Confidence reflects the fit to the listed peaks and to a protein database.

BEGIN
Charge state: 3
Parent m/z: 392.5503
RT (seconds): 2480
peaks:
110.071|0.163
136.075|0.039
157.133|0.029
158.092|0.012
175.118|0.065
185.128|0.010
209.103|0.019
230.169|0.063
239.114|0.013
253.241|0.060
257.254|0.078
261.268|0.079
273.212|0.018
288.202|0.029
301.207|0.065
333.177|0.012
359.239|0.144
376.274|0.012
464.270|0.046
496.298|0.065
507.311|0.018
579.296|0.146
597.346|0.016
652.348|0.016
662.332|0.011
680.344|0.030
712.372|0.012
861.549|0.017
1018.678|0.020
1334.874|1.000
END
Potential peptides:
* (tmt)-AYDTHAIR: firm
Modifications: a TMT 6/10/11-plex tag on the N-terminus; Formula: C49[13C]4H83N14[15N]O15; Calculated monoisotopic mass: 1174.6298 Da; Precursor mass error: -0.6 ppm; Matched intensity: 41%; Cleavages seen: 7 of 7; Residues the ladder does not order: none
Assignments: 110.071 is Imm-H; 136.075 is Imm-Y; 158.092 is y1-NH3; 175.118 is y1; 230.169 is tag ion; 273.212 is a1; 288.202 is y2; 301.207 is b1; 359.239 is y3; 464.270 is b2; 496.298 is y4; 579.296 is b3; 597.346 is y5; 652.348 is a4; 662.332 is b4-H2O; 680.344 is b4; 712.372 is y6

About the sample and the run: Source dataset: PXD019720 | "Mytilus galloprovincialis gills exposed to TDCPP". Sample organism: Mytilus galloprovincialis. Conditions of this sample: run type: fraction series; material: gills; mixed conditions: control, solvent control (acetone) and TDCPP 10 µg/L at 7 and 28 days; extract: high pH reversed-phase peptide fraction; fraction: fraction 7. Peptides were generated by digestion with trypsin. MS used: LTQ Orbitrap Elite.